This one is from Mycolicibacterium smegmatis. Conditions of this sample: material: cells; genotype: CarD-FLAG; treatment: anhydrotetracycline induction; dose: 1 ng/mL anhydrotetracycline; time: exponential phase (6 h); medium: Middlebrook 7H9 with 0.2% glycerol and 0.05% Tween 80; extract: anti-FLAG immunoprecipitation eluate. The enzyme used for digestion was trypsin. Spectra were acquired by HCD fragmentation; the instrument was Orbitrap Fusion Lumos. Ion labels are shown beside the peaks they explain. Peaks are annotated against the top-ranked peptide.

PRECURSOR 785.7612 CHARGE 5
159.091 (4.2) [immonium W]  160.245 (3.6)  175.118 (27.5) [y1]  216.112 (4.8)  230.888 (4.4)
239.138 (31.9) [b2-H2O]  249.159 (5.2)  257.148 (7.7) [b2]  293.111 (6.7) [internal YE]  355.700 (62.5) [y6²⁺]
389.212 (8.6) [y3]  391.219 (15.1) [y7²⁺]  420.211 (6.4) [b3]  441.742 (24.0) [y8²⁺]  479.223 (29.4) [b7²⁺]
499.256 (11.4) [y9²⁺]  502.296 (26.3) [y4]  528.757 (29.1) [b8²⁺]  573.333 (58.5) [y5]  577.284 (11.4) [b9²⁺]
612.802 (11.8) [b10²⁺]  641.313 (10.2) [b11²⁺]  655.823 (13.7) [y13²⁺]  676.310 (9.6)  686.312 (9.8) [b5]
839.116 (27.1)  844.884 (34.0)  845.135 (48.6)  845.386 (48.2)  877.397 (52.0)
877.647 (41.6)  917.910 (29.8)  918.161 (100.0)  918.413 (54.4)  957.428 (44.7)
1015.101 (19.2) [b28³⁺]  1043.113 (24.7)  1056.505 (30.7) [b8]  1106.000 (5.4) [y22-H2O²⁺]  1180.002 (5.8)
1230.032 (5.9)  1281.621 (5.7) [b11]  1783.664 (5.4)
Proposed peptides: {"[Acetyl]-TIYEHDRVPAGWNDESGSDRTADGNAADTAHALVDR": "90%"}
PTMs: acetylation on the N-terminus; Molecular formula: C163H246N52O62; Precursor error: +0.0 ppm; Intensity explained: 46%; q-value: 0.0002; Source protein: Fatty acid synthase (MSMEI_4637, I7GCU8); Taxon: Mycolicibacterium smegmatis; Measured neutral mass: 3923.770 Da; Residues the ladder does not order: T1-I2, E4-H5, D6-R7, W12-D23, G24-A27, V34-D35